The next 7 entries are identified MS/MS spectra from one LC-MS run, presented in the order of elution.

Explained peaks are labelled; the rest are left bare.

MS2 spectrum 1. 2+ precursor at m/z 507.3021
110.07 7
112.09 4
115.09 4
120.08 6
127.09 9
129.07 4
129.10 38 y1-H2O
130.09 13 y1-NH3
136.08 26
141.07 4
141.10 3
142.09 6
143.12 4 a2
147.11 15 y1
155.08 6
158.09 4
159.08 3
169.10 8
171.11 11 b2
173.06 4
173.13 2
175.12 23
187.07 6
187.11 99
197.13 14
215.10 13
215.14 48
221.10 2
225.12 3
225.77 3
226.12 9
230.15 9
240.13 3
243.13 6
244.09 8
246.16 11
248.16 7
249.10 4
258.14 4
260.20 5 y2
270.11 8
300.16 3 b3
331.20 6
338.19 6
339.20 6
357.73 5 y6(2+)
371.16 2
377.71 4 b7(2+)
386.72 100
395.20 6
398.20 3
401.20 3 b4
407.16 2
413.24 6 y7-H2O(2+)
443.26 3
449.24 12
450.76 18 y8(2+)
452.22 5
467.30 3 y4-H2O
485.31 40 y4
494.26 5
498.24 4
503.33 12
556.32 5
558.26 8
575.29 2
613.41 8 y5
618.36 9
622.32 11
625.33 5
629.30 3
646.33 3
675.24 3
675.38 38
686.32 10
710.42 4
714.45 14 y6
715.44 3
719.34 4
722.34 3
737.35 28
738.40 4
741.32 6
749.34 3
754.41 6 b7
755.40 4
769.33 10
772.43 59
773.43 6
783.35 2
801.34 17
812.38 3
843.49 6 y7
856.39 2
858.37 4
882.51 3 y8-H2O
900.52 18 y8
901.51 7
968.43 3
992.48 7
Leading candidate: LGETKPQLK (confidence 99%)
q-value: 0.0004 | Residues whose order the peaks leave open: P6-Q7
Probable co-eluting peptide: DVDGAYM(+15.99)TK (2+), giving b2 215.10, y2 248.16, y3 395.20, y4 558.26, y5 629.30, y6 686.32, y7 801.34

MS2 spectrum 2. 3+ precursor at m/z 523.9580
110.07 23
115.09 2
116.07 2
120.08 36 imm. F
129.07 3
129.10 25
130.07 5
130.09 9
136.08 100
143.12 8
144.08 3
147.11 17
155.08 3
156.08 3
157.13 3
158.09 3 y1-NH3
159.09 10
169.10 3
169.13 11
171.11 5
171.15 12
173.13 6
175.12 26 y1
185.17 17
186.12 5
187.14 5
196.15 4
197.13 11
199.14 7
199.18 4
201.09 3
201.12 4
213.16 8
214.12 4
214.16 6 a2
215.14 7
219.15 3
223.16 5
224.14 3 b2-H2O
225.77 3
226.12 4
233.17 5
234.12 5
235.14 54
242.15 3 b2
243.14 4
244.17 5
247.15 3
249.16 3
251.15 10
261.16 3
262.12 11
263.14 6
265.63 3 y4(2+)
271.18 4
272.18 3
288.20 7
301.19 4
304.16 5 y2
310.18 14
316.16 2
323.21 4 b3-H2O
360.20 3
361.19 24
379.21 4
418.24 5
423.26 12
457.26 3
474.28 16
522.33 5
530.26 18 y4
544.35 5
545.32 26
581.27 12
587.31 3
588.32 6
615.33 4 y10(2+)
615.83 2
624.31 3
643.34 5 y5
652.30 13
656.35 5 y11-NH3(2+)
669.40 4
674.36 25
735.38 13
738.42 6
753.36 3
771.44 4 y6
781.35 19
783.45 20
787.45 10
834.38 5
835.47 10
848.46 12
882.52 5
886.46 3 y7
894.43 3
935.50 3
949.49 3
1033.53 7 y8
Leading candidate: QIVPVFDKLPEER (confidence 90%)
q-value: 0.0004 | Residues whose order the peaks leave open: Q1-I2, P4-V5, P10-E11

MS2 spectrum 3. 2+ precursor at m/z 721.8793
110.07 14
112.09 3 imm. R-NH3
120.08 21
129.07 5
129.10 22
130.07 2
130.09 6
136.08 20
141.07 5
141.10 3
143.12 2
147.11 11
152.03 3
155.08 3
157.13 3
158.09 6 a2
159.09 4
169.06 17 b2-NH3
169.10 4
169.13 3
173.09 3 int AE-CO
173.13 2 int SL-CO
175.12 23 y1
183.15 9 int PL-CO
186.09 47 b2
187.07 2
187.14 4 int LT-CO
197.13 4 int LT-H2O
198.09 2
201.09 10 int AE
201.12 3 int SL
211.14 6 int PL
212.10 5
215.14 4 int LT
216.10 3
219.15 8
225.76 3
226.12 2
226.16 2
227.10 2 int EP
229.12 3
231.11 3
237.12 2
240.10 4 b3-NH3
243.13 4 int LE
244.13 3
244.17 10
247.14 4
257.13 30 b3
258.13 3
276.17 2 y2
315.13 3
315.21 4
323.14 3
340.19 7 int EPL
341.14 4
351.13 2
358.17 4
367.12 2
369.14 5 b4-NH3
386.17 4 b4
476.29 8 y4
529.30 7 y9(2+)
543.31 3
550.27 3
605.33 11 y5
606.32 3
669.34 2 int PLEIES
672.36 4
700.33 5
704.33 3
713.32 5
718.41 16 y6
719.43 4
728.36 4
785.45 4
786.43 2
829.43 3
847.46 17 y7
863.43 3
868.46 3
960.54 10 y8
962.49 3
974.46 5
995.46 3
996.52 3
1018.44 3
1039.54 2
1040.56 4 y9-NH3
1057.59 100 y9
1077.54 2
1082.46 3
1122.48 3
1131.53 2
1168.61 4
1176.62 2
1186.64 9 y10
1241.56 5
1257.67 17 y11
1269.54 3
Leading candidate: GQAEPLEIESLTR (confidence 99%)
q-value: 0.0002 | Residues whose order the peaks leave open: G1-Q2, S10-L11

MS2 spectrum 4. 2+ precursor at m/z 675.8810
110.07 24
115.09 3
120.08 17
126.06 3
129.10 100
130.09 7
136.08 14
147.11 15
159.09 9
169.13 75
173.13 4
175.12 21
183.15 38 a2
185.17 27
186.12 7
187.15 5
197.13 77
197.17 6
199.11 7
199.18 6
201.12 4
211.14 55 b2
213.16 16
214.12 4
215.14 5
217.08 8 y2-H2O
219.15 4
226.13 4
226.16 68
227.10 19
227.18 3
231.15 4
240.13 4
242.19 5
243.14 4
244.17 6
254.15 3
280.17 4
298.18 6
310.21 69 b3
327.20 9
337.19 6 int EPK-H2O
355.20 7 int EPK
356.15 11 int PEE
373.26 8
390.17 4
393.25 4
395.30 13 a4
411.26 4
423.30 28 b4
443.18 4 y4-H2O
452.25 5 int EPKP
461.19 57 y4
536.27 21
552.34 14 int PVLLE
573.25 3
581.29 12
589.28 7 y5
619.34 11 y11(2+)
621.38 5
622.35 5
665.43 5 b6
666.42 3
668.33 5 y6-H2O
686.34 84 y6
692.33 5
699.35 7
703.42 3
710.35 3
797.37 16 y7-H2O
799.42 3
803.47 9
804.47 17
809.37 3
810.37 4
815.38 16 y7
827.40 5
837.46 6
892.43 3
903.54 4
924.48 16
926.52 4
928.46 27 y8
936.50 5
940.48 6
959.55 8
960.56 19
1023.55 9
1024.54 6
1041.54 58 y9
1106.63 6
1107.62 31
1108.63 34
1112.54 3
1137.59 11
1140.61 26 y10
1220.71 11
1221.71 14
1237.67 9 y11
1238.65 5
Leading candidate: IPVLLEPKPEES (confidence 99%)
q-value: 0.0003 | Residues whose order the peaks leave open: P9-S12
Probable co-eluting peptide: KLFGVTTLDVVR (2+), giving y1 175.12, b2 242.19, y3 373.26, y7 803.47, y9 959.55, y10 1106.63

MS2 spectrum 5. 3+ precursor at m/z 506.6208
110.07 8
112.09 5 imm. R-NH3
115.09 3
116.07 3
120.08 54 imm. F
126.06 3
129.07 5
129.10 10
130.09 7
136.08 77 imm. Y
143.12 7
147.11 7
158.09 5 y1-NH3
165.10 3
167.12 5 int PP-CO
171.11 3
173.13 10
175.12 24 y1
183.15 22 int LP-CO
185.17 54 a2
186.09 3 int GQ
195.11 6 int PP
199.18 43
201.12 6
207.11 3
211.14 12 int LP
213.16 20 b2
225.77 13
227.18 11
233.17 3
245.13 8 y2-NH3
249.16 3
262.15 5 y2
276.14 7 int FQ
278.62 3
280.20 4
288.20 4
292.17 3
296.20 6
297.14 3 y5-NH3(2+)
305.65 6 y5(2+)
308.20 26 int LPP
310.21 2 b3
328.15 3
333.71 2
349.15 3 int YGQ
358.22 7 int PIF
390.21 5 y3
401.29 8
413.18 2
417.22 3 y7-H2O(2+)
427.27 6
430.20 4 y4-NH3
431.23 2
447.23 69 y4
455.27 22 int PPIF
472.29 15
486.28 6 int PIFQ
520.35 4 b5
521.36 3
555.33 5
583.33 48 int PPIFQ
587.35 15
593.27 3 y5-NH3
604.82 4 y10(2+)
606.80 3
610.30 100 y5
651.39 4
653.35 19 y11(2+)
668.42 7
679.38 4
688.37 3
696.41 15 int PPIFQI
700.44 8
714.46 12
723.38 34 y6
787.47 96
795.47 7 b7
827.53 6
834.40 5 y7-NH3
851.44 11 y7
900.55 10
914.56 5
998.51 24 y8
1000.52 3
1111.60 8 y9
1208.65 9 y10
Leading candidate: VLPPIFQIYGQSR (confidence 99%)
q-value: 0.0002 | Residues whose order the peaks leave open: V1-L2

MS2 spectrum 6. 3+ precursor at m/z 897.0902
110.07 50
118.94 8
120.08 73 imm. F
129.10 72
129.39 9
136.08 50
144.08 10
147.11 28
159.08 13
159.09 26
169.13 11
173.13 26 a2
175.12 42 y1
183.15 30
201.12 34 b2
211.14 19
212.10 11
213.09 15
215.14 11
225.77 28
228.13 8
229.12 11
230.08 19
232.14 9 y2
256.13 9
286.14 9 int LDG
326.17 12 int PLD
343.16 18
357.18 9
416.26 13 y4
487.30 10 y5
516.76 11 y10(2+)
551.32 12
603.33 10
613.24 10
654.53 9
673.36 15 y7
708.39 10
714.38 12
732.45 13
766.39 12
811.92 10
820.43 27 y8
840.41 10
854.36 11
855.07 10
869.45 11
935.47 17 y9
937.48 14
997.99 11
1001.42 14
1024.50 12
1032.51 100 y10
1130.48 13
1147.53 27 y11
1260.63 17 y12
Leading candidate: TVPLDGDDSATEEVLDPDFGEAAIGR (confidence 90%)
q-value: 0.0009 | Residues whose order the peaks leave open: T1-V2, P3-V14, G20-E21, A23-I24

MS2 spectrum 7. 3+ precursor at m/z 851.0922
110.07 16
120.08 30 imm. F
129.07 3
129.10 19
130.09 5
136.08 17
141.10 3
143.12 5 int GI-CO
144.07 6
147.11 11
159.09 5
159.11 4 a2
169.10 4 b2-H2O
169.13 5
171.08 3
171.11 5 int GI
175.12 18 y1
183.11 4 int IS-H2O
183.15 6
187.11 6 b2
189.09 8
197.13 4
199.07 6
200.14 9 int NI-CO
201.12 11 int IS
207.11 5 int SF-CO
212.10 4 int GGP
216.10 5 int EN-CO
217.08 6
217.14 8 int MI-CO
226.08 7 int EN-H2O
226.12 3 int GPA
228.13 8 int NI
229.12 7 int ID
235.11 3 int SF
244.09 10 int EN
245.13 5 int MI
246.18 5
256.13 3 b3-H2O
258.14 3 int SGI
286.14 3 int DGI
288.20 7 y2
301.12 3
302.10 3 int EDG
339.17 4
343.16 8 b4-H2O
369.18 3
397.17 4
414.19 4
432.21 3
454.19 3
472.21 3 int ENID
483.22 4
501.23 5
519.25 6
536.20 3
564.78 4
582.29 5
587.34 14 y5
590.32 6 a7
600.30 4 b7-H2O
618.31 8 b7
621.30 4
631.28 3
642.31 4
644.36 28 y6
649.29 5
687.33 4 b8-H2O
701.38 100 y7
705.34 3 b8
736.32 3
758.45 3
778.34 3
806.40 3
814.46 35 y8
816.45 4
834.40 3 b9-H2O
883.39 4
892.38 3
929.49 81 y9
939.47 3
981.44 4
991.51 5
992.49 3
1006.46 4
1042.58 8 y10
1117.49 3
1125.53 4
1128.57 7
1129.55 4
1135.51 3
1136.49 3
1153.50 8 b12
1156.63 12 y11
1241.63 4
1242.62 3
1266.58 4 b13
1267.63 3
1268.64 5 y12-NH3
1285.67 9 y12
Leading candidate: VSSSSGISFEDGIENIDIGGPAMIR (confidence 90%)
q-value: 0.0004 | Residues whose order the peaks leave open: V1-S2, S3-I7, F9-G12, P21-M23

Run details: The peptides result from digestion with trypsin. Note that fragmentation was by HCD.